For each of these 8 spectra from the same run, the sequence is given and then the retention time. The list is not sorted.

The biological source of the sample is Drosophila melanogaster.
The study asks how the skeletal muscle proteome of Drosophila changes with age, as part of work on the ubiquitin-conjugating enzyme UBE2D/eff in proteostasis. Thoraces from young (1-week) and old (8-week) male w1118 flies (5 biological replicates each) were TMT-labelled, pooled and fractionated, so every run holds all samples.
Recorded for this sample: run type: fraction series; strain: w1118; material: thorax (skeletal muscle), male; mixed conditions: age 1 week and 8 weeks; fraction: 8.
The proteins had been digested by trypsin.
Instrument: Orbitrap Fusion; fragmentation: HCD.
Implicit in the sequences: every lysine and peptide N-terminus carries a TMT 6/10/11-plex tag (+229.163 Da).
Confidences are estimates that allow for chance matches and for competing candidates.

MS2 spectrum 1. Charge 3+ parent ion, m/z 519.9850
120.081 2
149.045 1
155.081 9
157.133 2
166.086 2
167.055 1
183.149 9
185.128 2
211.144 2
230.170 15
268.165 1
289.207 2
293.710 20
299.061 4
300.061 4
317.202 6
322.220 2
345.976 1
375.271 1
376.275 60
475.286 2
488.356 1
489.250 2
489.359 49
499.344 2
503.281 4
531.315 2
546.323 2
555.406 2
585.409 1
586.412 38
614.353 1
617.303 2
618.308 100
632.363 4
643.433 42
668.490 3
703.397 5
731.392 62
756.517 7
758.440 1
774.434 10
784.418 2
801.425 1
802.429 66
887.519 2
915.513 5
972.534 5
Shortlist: {"SWDLALGPLK": "confident"}
Fragment matches:
y1	376.275
y2	489.359
y3	586.412
y3^2+	293.710
y4	643.433
y4^2+	322.220
y5	756.517
b1	317.202
b2	503.281
b3	618.308
b4	731.392
b5	802.429
b6	915.513
b7	972.534
b5-H2O	784.418
a1	289.207
a2	475.286
a4	703.397
a5	774.434
a6	887.519
int GP	155.081
int LA-CO	157.133
int PL-CO	183.149
int LA	185.128
int PL	211.144
int LGP	268.165
tag ion	230.170
tR = 110.6 min

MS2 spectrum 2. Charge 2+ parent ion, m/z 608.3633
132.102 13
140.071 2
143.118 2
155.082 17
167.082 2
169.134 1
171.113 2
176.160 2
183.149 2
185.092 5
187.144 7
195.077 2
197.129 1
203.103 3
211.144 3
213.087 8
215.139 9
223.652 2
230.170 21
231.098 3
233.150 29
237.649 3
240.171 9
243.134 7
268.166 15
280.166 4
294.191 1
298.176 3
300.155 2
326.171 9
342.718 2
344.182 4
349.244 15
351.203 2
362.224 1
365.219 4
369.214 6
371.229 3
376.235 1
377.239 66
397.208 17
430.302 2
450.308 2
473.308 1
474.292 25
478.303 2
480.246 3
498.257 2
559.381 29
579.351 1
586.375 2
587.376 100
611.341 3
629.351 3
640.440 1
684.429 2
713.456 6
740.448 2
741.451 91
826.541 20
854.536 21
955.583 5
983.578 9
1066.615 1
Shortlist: {"FPLPGLETL": "confident"}
Fragment matches:
y1	132.102
y2	233.150
y6	629.351
b1	377.239
b2	474.292
b3	587.376
b4	684.429
b5	741.451
b6	854.536
b7	983.578
y2-H2O	215.139
y3-H2O	344.182
y6-H2O	611.341
b8-H2O	1066.615
a1	349.244
a3	559.381
a5	713.456
a6	826.541
a7	955.583
int GL-CO	143.118
int PG	155.082
int GL	171.113
int PL-CO	183.149
int ET-CO	203.103
int PL	211.144
int ET-H2O	213.087
int ET	231.098
int LE	243.134
int LPG	268.166
int GLE	300.155
int PLPG	365.219
int PGLE	397.208
int PLPGL	478.303
int PGLET	498.257
tag ion	230.170
tR = 141.2 min

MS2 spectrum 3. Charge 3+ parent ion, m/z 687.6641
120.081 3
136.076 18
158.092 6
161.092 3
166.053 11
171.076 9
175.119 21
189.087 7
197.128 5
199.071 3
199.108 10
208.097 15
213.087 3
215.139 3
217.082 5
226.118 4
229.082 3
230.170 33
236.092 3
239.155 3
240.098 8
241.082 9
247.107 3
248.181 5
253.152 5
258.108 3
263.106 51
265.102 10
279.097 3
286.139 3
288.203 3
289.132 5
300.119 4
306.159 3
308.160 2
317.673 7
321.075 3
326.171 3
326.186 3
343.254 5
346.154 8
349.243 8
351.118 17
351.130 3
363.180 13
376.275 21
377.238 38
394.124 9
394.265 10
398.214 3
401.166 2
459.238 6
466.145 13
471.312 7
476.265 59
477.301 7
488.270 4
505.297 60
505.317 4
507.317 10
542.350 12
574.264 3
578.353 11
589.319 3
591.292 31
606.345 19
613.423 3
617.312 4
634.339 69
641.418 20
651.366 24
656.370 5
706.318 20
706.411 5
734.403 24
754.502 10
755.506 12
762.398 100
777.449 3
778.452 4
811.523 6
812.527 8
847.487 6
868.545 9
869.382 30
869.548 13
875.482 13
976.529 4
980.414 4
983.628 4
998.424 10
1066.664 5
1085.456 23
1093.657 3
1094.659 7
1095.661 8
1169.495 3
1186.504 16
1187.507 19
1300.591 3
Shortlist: {"FQEQITSEYDDLGMR": "confident"}
Fragment matches:
y1	175.119
y2	306.159
y3	363.180
y4	476.265
y5	591.292
y6	706.318
y7	869.382
y8	998.424
y9	1085.456
y10	1186.504
b1	377.238
b2	505.297
b3	634.339
b4	762.398
b5	875.482
b6	976.529
y1-NH3	158.092
y2-NH3	289.132
y3-NH3	346.154
y4-NH3	459.238
y5-NH3	574.264
y8-H2O	980.414
b2-NH3	488.270
b3-NH3	617.312
a1	349.243
a2	477.301
a3	606.345
a4	734.403
a5	847.487
int TS-CO	161.092
int TS-H2O	171.076
int TS	189.087
int IT-H2O	197.128
int SE-H2O	199.071
int IT	215.139
int SE	217.082
int QE-H2O	240.098
int QE	258.108
int YD	279.097
int DLG	286.139
int YDD	394.124
int DDLG	401.166
imm F	120.081
imm Y	136.076
tag ion	230.170
y10 M+1	1187.507
tR = 79.4 min

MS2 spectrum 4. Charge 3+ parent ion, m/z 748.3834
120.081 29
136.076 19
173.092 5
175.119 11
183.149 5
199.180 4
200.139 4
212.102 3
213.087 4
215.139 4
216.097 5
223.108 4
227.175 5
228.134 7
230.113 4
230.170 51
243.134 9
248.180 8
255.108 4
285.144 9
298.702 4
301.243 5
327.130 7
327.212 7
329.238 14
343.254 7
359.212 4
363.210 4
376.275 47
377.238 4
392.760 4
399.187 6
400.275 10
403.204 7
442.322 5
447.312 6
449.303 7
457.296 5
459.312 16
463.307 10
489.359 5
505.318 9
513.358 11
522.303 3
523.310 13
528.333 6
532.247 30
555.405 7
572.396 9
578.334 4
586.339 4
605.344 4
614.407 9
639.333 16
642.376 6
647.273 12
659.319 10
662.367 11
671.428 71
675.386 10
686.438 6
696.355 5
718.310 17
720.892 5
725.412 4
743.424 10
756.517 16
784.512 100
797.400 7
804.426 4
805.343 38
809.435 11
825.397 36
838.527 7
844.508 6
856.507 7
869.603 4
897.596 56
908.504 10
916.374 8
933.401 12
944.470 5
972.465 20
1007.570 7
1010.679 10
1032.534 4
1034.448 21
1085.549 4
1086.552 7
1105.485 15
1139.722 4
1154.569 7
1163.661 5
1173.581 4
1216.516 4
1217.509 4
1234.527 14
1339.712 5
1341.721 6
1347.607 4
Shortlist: {"FFDGEFLSYGTNIM[Oxidation]K": "confident"}
Fragment matches:
y1	376.275
y2	523.310
y6	908.504
b1	377.238
b3	639.333
b4	696.355
b5	825.397
b6	972.465
b7	1085.549
y2-CH4SO	459.312
y3-CH4SO	572.396
y4-CH4SO	686.438
y6-CH4SO	844.508
y7-CH4SO	1007.570
b8-H2O	1154.569
a5	797.400
a6	944.470
imm F	120.081
imm Y	136.076
tag ion	230.170
tR = 126.2 min

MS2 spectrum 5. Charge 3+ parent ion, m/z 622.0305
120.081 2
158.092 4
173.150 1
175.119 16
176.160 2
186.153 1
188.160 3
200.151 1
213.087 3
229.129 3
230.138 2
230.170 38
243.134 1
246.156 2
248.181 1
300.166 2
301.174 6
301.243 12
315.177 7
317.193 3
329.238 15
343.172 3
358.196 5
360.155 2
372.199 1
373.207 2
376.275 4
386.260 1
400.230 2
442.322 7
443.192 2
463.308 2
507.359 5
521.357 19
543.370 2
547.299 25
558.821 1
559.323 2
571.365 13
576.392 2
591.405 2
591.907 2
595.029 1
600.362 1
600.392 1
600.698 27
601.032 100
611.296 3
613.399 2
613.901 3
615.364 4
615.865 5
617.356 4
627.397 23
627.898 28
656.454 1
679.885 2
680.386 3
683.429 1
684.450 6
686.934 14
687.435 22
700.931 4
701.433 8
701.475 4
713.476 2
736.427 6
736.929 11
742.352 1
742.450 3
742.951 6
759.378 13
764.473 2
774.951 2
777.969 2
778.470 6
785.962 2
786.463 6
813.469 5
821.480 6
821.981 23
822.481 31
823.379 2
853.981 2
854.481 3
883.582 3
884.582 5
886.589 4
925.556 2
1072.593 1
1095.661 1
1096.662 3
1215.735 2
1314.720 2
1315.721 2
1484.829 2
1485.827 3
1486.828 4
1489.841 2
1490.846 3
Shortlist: {"VLELKPDFM[Oxidation]AAR": "confident"}
Fragment matches:
y1	175.119
y2	246.156
y3	317.193
y5	611.296
y7	823.379
b1	329.238
b2	442.322
b3	571.365
b4	684.450
b5^2+	521.357
b7^2+	627.397
b8^2+	700.931
y1-NH3	158.092
y2-NH3	229.129
y3-NH3	300.166
y4-CH4SO	400.230
y5-CH4SO	547.299
y7-CH4SO	759.378
a1	301.243
a3	543.370
a4	656.454
parent-CH4SO^3+	600.698
int PDF	360.155
int ELK	600.392
int LKPD	683.429
int LELK	713.476
imm F	120.081
tag ion	230.170
b7^2+ M+1	627.898
tR = 80.7 min

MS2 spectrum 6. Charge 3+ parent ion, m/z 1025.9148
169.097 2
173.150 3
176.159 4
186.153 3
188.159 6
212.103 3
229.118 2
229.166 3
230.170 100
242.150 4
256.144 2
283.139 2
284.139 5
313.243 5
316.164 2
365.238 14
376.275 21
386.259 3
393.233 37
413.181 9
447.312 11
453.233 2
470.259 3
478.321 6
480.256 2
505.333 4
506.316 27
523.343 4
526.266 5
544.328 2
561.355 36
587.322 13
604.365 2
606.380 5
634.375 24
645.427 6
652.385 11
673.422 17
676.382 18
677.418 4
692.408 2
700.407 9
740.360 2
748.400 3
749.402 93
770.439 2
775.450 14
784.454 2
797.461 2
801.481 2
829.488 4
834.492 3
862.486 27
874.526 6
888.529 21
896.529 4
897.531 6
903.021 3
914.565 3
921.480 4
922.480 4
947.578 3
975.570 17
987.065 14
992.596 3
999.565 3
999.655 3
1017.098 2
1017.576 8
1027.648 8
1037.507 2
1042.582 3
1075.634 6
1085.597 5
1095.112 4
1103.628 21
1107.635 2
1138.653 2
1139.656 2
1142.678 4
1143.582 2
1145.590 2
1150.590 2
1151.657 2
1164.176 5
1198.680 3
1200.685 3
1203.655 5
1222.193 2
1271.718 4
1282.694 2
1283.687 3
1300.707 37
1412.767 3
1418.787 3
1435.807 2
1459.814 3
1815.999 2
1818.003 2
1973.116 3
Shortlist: {"YLQDLLQPAFKPWELVDNAK": "fairly confident"}
Fragment matches:
y1	376.275
y2	447.312
y3	561.355
y4	676.382
y5	775.450
y6	888.529
y7	1017.576
y8	1203.655
y9	1300.707
y10^2+	829.488
y11^2+	903.021
y13	1973.116
y13^2+	987.065
y15^2+	1107.635
y16^2+	1164.176
b1	393.233
b2	506.316
b3	634.375
b4	749.402
b5	862.486
b6	975.570
b7	1103.628
b8	1200.685
b9	1271.718
b10	1418.787
y3-NH3	544.328
y7-H2O	999.565
y9-H2O	1282.694
y9-NH3	1283.687
y14-NH3^2+	1042.582
b14-H2O^2+	1085.597
a1	365.238
a2	478.321
a3	606.380
a5	834.492
a6	947.578
a7	1075.634
int PA	169.097
int DL	229.118
int LQ	242.150
int PW-CO	256.144
int PW	284.139
int PAF	316.164
int PWE	413.181
int LQDL	470.259
int FK	505.333
int PWEL	526.266
int PAFK	673.422
int PWELVD	740.360
int KPWE	770.439
tag ion	230.170
tR = 139.2 min

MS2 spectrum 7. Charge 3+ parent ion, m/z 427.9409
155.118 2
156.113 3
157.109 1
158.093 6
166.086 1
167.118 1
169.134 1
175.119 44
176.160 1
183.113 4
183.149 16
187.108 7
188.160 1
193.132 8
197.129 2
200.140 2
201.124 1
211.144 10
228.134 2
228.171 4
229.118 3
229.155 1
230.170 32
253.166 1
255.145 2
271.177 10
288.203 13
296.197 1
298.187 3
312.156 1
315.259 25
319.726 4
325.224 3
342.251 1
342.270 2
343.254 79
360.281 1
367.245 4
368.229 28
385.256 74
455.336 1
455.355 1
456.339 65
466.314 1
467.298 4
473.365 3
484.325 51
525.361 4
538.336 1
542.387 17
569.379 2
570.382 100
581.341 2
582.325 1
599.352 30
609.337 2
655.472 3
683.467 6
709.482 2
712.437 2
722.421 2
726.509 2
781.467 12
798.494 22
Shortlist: {"LLNIDVPLR": "confident"}
Fragment matches:
y1	175.119
y2	288.203
y3	385.256
y3^2+	193.132
y4	484.325
y5	599.352
y6	712.437
b1	343.254
b2	456.339
b3	570.382
b4	683.467
b5	798.494
y1-H2O	157.109
y1-NH3	158.093
y2-NH3	271.177
y3-H2O	367.245
y3-NH3	368.229
y4-H2O	466.314
y4-NH3	467.298
y5-H2O	581.341
y5-NH3	582.325
b5-NH3	781.467
a1	315.259
a3	542.387
a4	655.472
int VP-CO	169.134
int PL-CO	183.149
int VP	197.129
int LN-CO	200.140
int ID-CO	201.124
int PL	211.144
int LN	228.134
int ID	229.118
int DVP	312.156
tag ion	230.170
tR = 105.7 min

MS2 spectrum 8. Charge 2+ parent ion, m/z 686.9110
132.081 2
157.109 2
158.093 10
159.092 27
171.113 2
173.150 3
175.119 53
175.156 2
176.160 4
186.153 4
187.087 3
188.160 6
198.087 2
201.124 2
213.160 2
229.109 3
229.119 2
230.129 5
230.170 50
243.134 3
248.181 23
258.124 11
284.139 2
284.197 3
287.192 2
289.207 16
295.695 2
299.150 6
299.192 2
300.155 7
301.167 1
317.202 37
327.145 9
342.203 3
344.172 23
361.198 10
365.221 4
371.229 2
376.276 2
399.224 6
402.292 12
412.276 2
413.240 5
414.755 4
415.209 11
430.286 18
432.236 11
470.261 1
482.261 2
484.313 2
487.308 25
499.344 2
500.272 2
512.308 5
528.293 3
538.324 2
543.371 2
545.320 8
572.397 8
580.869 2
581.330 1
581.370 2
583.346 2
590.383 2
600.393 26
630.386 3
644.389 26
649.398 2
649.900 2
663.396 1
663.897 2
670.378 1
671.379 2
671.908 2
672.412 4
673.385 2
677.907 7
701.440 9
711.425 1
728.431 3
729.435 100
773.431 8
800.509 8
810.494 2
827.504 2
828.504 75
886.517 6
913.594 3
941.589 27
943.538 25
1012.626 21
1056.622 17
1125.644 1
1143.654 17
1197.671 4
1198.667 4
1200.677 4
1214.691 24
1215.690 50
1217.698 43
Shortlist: {"SLGLEVIAWR": "confident"}
Fragment matches:
y1	175.119
y2	361.198
y3	432.236
y4	545.320
y5	644.389
y6	773.431
y7	886.517
y8	943.538
y9	1056.622
b1	317.202
b2	430.286
b3	487.308
b4	600.393
b5	729.435
b6	828.504
b7	941.589
b8	1012.626
y1-H2O	157.109
y1-NH3	158.093
y2-NH3	344.172
y3-NH3	415.209
y4-NH3	528.293
b2-H2O	412.276
b5-H2O	711.425
b6-H2O	810.494
a1	289.207
a2	402.292
a4	572.397
a5	701.440
a6	800.509
a7	913.594
parent-H2O^2+	677.907
int LG	171.113
int EV-CO	201.124
int VI	213.160
int EV	229.119
int AW-CO	230.129
int LE	243.134
int AW	258.124
int LGL	284.197
int GLE	300.155
int LEV	342.203
int GLEV	399.224
int LGLE	413.240
imm W	159.092
tag ion	230.170
tR = 104.8 min